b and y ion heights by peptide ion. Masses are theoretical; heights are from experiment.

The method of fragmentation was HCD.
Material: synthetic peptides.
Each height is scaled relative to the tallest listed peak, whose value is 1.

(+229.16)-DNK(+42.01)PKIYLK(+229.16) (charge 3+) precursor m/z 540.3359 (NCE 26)
m/z=765.507 | abundance=0.23 | id=y4
m/z=652.423 | abundance=1.00 | id=y3
m/z=622.366 | abundance=0.03 | id=b8 2+
m/z=565.824 | abundance=0.24 | id=b7 2+
m/z=489.360 | abundance=0.92 | id=y2
m/z=484.292 | abundance=0.25 | id=b6 2+
m/z=427.750 | abundance=0.25 | id=b5 2+
m/z=376.276 | abundance=0.48 | id=y1
m/z=326.715 | abundance=0.01 | id=y3 2+

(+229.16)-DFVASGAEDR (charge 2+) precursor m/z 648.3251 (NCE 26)
m/z=1121.531 | abundance=0.71 | id=b9
m/z=1006.504 | abundance=0.66 | id=b8
m/z=951.453 | abundance=0.32 | id=y9
m/z=877.462 | abundance=0.16 | id=b7
m/z=806.425 | abundance=0.10 | id=b6
m/z=804.385 | abundance=0.15 | id=y8
m/z=749.403 | abundance=0.13 | id=b5
m/z=705.316 | abundance=0.24 | id=y7
m/z=662.371 | abundance=0.24 | id=b4
m/z=634.279 | abundance=0.11 | id=y6
m/z=591.334 | abundance=0.30 | id=b3
m/z=547.247 | abundance=0.05 | id=y5
m/z=492.266 | abundance=0.18 | id=b2
m/z=345.197 | abundance=0.37 | id=b1
m/z=290.146 | abundance=0.84 | id=y2
m/z=175.119 | abundance=1.00 | id=y1

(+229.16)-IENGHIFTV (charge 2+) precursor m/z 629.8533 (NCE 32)
m/z=893.504 | abundance=0.05 | id=b6
m/z=780.420 | abundance=0.18 | id=b5
m/z=643.361 | abundance=0.15 | id=b4
m/z=586.340 | abundance=0.02 | id=b3
m/z=571.314 | abundance=0.05 | id=b8 2+
m/z=520.790 | abundance=0.14 | id=b7 2+
m/z=472.297 | abundance=0.01 | id=b2
m/z=447.256 | abundance=0.36 | id=b6 2+
m/z=390.714 | abundance=1.00 | id=b5 2+
m/z=366.202 | abundance=0.02 | id=y3
m/z=343.254 | abundance=0.01 | id=b1
m/z=219.134 | abundance=0.05 | id=y2
m/z=110.071 | abundance=0.09 | id=imm(H)

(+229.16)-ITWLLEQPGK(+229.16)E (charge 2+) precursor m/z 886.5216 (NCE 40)
m/z=1429.789 | abundance=0.03 | id=y10
m/z=1328.741 | abundance=0.05 | id=y9
m/z=1142.662 | abundance=0.05 | id=y8
m/z=1113.651 | abundance=0.11 | id=b7
m/z=1029.578 | abundance=0.14 | id=y7
m/z=985.592 | abundance=0.25 | id=b6
m/z=916.494 | abundance=0.13 | id=y6
m/z=856.549 | abundance=0.23 | id=b5
m/z=787.451 | abundance=0.09 | id=y5
m/z=743.465 | abundance=0.46 | id=b4
m/z=659.393 | abundance=1.00 | id=y4
m/z=630.381 | abundance=0.38 | id=b3
m/z=562.340 | abundance=0.09 | id=y3
m/z=505.318 | abundance=0.07 | id=y2
m/z=444.302 | abundance=0.46 | id=b2
m/z=343.254 | abundance=0.43 | id=b1

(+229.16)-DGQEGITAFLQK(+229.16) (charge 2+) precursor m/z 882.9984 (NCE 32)
m/z=1420.800 | abundance=0.34 | id=y11
m/z=1389.721 | abundance=0.29 | id=b11
m/z=1363.778 | abundance=0.05 | id=y10
m/z=1261.663 | abundance=0.35 | id=b10
m/z=1235.720 | abundance=0.24 | id=y9
m/z=1148.578 | abundance=0.52 | id=b9
m/z=1106.677 | abundance=0.58 | id=y8
m/z=1049.656 | abundance=0.12 | id=y7
m/z=1001.510 | abundance=0.51 | id=b8
m/z=936.572 | abundance=0.88 | id=y6
m/z=930.473 | abundance=0.43 | id=b7
m/z=835.524 | abundance=0.49 | id=y5
m/z=829.425 | abundance=0.77 | id=b6
m/z=764.487 | abundance=0.59 | id=y4
m/z=716.341 | abundance=0.48 | id=b5
m/z=659.320 | abundance=0.81 | id=b4
m/z=617.418 | abundance=0.65 | id=y3
m/z=530.277 | abundance=0.52 | id=b3
m/z=504.334 | abundance=0.81 | id=y2
m/z=402.219 | abundance=0.19 | id=b2
m/z=376.276 | abundance=1.00 | id=y1
m/z=345.197 | abundance=0.76 | id=b1

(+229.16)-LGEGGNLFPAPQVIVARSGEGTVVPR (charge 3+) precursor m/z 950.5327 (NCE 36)
m/z=1833.034 | abundance=0.02 | id=y18
m/z=1664.944 | abundance=0.02 | id=y16
m/z=1622.910 | abundance=0.04 | id=b14
m/z=1509.826 | abundance=0.03 | id=b13
m/z=1410.758 | abundance=0.02 | id=b12
m/z=1338.240 | abundance=0.19 | id=b25 2+
m/z=1289.713 | abundance=0.25 | id=b24 2+
m/z=1254.172 | abundance=0.78 | id=y25 2+
m/z=1240.179 | abundance=0.29 | id=b23 2+
m/z=1227.680 | abundance=0.03 | id=y12
m/z=1225.661 | abundance=0.13 | id=y24 2+
m/z=1190.645 | abundance=0.22 | id=b22 2+
m/z=1185.646 | abundance=0.43 | id=b10
m/z=1161.140 | abundance=0.66 | id=y23 2+
m/z=1140.121 | abundance=0.03 | id=b21 2+
m/z=1132.629 | abundance=0.13 | id=y22 2+
m/z=1128.612 | abundance=0.03 | id=y11
m/z=1114.609 | abundance=0.04 | id=b9
m/z=1111.610 | abundance=0.39 | id=b20 2+
m/z=1104.118 | abundance=0.09 | id=y21 2+
m/z=1057.575 | abundance=0.01 | id=y10
m/z=1047.089 | abundance=0.21 | id=b19 2+
m/z=1018.578 | abundance=0.29 | id=b18 2+
m/z=1017.557 | abundance=1.00 | id=b8
m/z=990.555 | abundance=0.45 | id=y19 2+
m/z=975.062 | abundance=0.09 | id=b17 2+
m/z=917.021 | abundance=0.88 | id=y18 2+
m/z=901.474 | abundance=0.25 | id=y9
m/z=870.488 | abundance=0.79 | id=b7
m/z=868.494 | abundance=0.05 | id=y17 2+
m/z=832.976 | abundance=0.25 | id=y16 2+
m/z=814.442 | abundance=0.10 | id=y8
m/z=784.449 | abundance=0.01 | id=y15 2+
m/z=757.404 | abundance=0.71 | id=b6
m/z=720.420 | abundance=0.04 | id=y14 2+
m/z=670.886 | abundance=0.04 | id=y13 2+
m/z=643.361 | abundance=0.11 | id=b5
m/z=628.378 | abundance=0.36 | id=y6
m/z=614.344 | abundance=0.04 | id=y12 2+
m/z=586.340 | abundance=0.11 | id=b4
m/z=571.356 | abundance=0.02 | id=y5
m/z=564.810 | abundance=0.04 | id=y11 2+
m/z=529.318 | abundance=0.38 | id=b3
m/z=470.309 | abundance=0.03 | id=y4
m/z=400.276 | abundance=0.14 | id=b2
m/z=371.240 | abundance=0.08 | id=y3
m/z=343.254 | abundance=0.40 | id=b1
m/z=272.172 | abundance=0.39 | id=y2
m/z=175.119 | abundance=0.19 | id=y1

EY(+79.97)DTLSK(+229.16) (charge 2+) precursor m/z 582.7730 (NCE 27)
m/z=792.466 | abundance=0.10 | id=y5
m/z=702.238 | abundance=0.02 | id=b5
m/z=677.440 | abundance=0.11 | id=y4
m/z=589.154 | abundance=0.10 | id=b4
m/z=576.392 | abundance=0.33 | id=y3
m/z=488.106 | abundance=0.07 | id=b3
m/z=463.308 | abundance=1.00 | id=y2
m/z=376.276 | abundance=0.29 | id=y1
m/z=373.080 | abundance=0.08 | id=b2

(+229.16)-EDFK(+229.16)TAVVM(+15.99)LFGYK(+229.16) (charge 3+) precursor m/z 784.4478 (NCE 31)
m/z=1373.770 | abundance=0.02 | id=y10
m/z=1348.788 | abundance=0.07 | id=b8
m/z=1272.722 | abundance=0.03 | id=y9
m/z=1249.719 | abundance=0.12 | id=b7
m/z=1201.685 | abundance=0.06 | id=y8
m/z=1150.651 | abundance=0.07 | id=b6
m/z=1102.617 | abundance=0.19 | id=y7
m/z=1079.614 | abundance=0.02 | id=b5
m/z=1003.548 | abundance=0.21 | id=y6
m/z=997.065 | abundance=0.07 | id=y13 2+
m/z=988.534 | abundance=0.10 | id=b13 2+
m/z=978.566 | abundance=0.02 | id=b4
m/z=939.552 | abundance=0.50 | id=y12 2+
m/z=907.002 | abundance=0.16 | id=b12 2+
m/z=878.491 | abundance=0.45 | id=b11 2+
m/z=866.018 | abundance=0.02 | id=y11 2+
m/z=856.513 | abundance=0.41 | id=y5
m/z=804.957 | abundance=0.69 | id=b10 2+
m/z=748.415 | abundance=0.79 | id=b9 2+
m/z=743.429 | abundance=0.81 | id=y4
m/z=674.897 | abundance=1.00 | id=b8 2+
m/z=625.363 | abundance=0.98 | id=b7 2+
m/z=621.308 | abundance=0.03 | id=b3
m/z=596.361 | abundance=0.89 | id=y3
m/z=575.829 | abundance=0.46 | id=b6 2+
m/z=551.812 | abundance=0.02 | id=y7 2+
m/z=540.310 | abundance=0.13 | id=b5 2+
m/z=539.339 | abundance=0.19 | id=y2
m/z=502.278 | abundance=0.02 | id=y6 2+
m/z=489.787 | abundance=0.10 | id=b4 2+
m/z=474.240 | abundance=0.32 | id=b2
m/z=376.276 | abundance=0.30 | id=y1
m/z=372.218 | abundance=0.02 | id=y4 2+
m/z=359.213 | abundance=0.06 | id=b1

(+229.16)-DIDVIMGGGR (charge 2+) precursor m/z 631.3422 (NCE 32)
m/z=1087.566 | abundance=0.17 | id=b9
m/z=1030.544 | abundance=0.09 | id=b8
m/z=973.523 | abundance=0.14 | id=b7
m/z=917.487 | abundance=0.51 | id=y9
m/z=916.501 | abundance=0.27 | id=b6
m/z=804.403 | abundance=0.23 | id=y8
m/z=785.461 | abundance=0.54 | id=b5
m/z=689.376 | abundance=0.93 | id=y7
m/z=672.377 | abundance=0.52 | id=b4
m/z=590.308 | abundance=0.15 | id=y6
m/z=573.308 | abundance=1.00 | id=b3
m/z=477.224 | abundance=0.17 | id=y5
m/z=458.281 | abundance=0.10 | id=b2
m/z=346.183 | abundance=0.11 | id=y4
m/z=345.197 | abundance=0.40 | id=b1
m/z=232.140 | abundance=0.03 | id=y2
m/z=175.119 | abundance=0.27 | id=y1

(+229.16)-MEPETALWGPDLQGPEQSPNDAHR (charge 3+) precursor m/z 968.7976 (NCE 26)
m/z=1717.789 | abundance=0.05 | id=y16
m/z=1697.841 | abundance=0.06 | id=b13
m/z=1569.782 | abundance=0.06 | id=b12
m/z=1456.698 | abundance=0.10 | id=b11
m/z=1335.604 | abundance=0.12 | id=y12
m/z=1244.618 | abundance=0.34 | id=b9
m/z=1207.545 | abundance=0.51 | id=y11
m/z=1187.597 | abundance=0.50 | id=b8
m/z=1150.524 | abundance=0.23 | id=y10
m/z=1001.518 | abundance=1.00 | id=b7
m/z=952.438 | abundance=0.30 | id=y17 2+
m/z=924.428 | abundance=0.15 | id=y8
m/z=888.433 | abundance=0.44 | id=b6
m/z=859.398 | abundance=0.39 | id=y16 2+
m/z=830.887 | abundance=0.46 | id=y15 2+
m/z=817.396 | abundance=0.06 | id=b5
m/z=796.370 | abundance=0.34 | id=y7
m/z=724.847 | abundance=0.30 | id=y13 2+
m/z=716.349 | abundance=0.06 | id=b4
m/z=709.338 | abundance=0.49 | id=y6
m/z=668.305 | abundance=0.12 | id=y12 2+
m/z=604.276 | abundance=0.53 | id=y11 2+
m/z=575.765 | abundance=0.28 | id=y10 2+
m/z=490.253 | abundance=0.18 | id=b2
m/z=383.215 | abundance=0.18 | id=y3
m/z=312.178 | abundance=0.13 | id=y2
m/z=175.119 | abundance=0.24 | id=y1

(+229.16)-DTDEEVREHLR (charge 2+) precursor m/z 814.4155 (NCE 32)
m/z=819.357 | abundance=0.20 | id=b5
m/z=809.474 | abundance=0.12 | id=y6
m/z=727.360 | abundance=0.22 | id=b10 2+
m/z=690.314 | abundance=0.14 | id=b4
m/z=670.818 | abundance=0.15 | id=b9 2+
m/z=642.321 | abundance=1.00 | id=y10 2+
m/z=602.288 | abundance=0.05 | id=b8 2+
m/z=561.272 | abundance=0.50 | id=b3
m/z=554.305 | abundance=0.11 | id=y4
m/z=537.767 | abundance=0.05 | id=b7 2+
m/z=534.283 | abundance=0.43 | id=y8 2+
m/z=469.762 | abundance=0.05 | id=y7 2+
m/z=446.245 | abundance=0.52 | id=b2
m/z=425.262 | abundance=0.31 | id=y3
m/z=405.241 | abundance=0.10 | id=y6 2+
m/z=345.197 | abundance=0.33 | id=b1
m/z=288.203 | abundance=0.08 | id=y2
m/z=175.119 | abundance=0.99 | id=y1

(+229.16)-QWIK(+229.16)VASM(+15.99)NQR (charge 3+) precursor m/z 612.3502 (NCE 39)
m/z=657.392 | abundance=0.23 | id=b3
m/z=636.397 | abundance=0.62 | id=b7 2+
m/z=592.881 | abundance=0.77 | id=b6 2+
m/z=557.363 | abundance=0.62 | id=b5 2+
m/z=544.308 | abundance=0.38 | id=b2
m/z=507.829 | abundance=1.00 | id=b4 2+
m/z=417.220 | abundance=0.15 | id=y3
m/z=358.229 | abundance=0.85 | id=b1
m/z=303.178 | abundance=0.08 | id=y2
m/z=175.119 | abundance=0.69 | id=y1

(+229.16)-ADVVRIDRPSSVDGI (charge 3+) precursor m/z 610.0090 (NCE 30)
m/z=706.896 | abundance=0.50 | id=y13 2+
m/z=499.795 | abundance=0.50 | id=b7 2+
m/z=416.234 | abundance=1.00 | id=b2